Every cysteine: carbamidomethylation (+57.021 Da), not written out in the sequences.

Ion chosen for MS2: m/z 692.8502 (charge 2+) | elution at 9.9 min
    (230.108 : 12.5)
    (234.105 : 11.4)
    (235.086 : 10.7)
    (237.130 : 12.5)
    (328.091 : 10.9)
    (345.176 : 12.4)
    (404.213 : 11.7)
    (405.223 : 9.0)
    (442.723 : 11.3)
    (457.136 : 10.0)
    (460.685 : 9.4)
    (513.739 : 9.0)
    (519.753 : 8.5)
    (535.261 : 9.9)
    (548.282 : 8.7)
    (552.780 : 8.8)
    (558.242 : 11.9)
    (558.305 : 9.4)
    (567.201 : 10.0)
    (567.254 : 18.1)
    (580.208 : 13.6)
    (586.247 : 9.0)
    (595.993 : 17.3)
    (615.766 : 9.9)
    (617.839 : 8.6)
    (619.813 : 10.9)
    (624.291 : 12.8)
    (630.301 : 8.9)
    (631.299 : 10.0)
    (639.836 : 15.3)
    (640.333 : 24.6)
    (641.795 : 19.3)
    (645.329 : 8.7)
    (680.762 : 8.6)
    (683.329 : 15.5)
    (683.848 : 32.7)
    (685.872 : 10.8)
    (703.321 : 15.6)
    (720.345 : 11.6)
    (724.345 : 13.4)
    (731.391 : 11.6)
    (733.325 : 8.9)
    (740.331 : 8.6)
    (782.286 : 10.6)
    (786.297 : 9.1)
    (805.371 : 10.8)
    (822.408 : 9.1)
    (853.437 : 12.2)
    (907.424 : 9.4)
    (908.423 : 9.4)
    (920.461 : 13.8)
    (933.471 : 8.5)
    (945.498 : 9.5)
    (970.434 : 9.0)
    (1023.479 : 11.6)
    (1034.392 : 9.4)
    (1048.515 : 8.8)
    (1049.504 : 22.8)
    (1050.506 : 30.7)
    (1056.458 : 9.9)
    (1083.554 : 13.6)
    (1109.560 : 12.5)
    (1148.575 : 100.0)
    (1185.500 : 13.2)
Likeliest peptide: HVVQ[Deamidated]SISTQQEK [98%]
Modified residues: deamidation on Q4; Elemental formula: C58H97N17O22; Mass error: -9.8 ppm; Matched intensity: 28%; Bond coverage: 7 of 11; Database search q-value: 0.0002; Neutral mass: 1383.686 Da; Stretches of unproven order: H1-V2, S5-I6, S7-T8, E11-K12
Fragment annotation:
m/z 404.213: y3+
m/z 720.345: y6+
m/z 920.461: y8+
m/z 1049.504: y9+
m/z 1148.575: y10+
m/z 237.130: b2+
m/z 853.437: b8+
m/z 1109.560: b10+
m/z 703.321: y6-NH3+
m/z 683.848: prec-H2O++

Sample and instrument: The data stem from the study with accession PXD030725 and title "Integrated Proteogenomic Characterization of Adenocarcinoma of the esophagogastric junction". Taxonomy: Homo sapiens. Experimental condition: material: esophagogastric junction tissue. Protease for the digest: trypsin. Spectra were acquired on autoflex.